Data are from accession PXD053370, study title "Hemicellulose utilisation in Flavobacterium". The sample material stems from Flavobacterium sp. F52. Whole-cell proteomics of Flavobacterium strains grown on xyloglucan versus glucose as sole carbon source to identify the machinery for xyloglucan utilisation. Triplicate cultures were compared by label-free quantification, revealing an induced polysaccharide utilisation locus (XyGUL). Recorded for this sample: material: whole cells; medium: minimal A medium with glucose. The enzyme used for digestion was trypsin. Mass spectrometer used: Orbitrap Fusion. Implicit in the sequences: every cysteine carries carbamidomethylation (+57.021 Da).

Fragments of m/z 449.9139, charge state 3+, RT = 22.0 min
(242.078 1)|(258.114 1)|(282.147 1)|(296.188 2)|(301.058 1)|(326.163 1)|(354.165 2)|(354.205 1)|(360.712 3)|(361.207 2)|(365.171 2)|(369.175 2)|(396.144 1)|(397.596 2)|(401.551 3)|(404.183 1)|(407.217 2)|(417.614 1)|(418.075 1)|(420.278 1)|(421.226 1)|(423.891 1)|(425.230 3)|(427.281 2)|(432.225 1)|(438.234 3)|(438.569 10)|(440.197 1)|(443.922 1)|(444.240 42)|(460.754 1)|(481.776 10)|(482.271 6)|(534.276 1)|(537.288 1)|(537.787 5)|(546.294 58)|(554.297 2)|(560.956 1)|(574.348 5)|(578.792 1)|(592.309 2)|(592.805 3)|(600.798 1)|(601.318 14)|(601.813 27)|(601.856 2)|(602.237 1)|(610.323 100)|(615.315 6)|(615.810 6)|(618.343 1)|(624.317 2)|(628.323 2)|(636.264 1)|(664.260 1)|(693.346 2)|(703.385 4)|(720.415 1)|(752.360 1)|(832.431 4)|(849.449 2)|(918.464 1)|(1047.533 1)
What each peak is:
296.188	y4++
720.415	y5+ +E
360.712	y5++
849.449	y6+ +E
425.230	y6++
481.776	y7++ +L
546.294	y8++ +E
610.323	y9++ +Q
407.217	y9+++
628.323	b5+
427.281	y3-NH3+
574.348	y4-NH3+
703.385	y5-NH3+
832.431	y6-NH3+
537.288	y8-H2O++
537.787	y8-NH3++
601.318	y9-H2O++
601.813	y9-NH3++
369.175	b3-NH3+
578.792	b9-NH3++
443.922	precursor-H2O+++
444.240	precursor-NH3+++
Putative IDs:
1) KQELEEFIRR - 0.99
Formula: C59H98N18O18 | Theoretical neutral mass: 1346.7306 Da | Precursor mass error: -8.0 ppm | Bond coverage: 6 of 9 | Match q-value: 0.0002 | Stretches of unproven order: F7-R10